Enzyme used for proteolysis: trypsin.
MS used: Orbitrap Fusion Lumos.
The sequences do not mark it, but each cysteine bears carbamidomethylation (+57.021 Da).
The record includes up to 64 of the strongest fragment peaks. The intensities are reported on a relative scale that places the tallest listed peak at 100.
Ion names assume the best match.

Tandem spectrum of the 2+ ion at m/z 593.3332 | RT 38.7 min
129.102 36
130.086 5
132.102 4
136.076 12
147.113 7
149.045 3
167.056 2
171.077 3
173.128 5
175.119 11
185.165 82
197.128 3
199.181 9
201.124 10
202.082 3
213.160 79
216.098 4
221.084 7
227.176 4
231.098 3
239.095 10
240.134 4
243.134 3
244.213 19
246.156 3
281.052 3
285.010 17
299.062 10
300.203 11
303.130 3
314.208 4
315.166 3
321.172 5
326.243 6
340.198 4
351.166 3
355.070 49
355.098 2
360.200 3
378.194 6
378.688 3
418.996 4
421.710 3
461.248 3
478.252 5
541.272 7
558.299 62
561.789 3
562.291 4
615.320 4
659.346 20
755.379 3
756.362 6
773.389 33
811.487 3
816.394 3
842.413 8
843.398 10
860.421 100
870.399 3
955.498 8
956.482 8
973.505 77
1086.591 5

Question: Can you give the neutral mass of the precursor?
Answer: 1184.652 Da, where the mass equals 2 times (m/z − 1.00728).

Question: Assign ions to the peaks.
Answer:
mz,ion
175.12,y1 +R
246.16,y2 +A
360.20,y3 +N
461.25,y4 +T
558.30,y5 +P
659.35,y6 +T
773.39,y7 +N
860.42,y8 +S
973.51,y9 +L
1086.59,y10 +L
213.16,b2 +VL
326.24,b3 +L
541.27,y5-NH3
321.17,y6-H2O^2
755.38,y7-H2O
756.36,y7-NH3
378.19,y7-H2O^2
378.69,y7-NH3^2
842.41,y8-H2O
843.40,y8-NH3
421.71,y8-H2O^2
955.50,y9-H2O
956.48,y9-NH3
478.25,y9-H2O^2
185.17,a2
173.13,internal LS-CO
199.18,internal LL-CO
201.12,internal LS
202.08,internal SN
216.10,internal NT
227.18,internal LL
303.13,internal SNT
314.21,internal LLS
315.17,internal LSN

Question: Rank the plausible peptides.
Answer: VLLSNTPTNAR
Assignment confidence: 0.99

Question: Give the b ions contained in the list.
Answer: b2 and b3.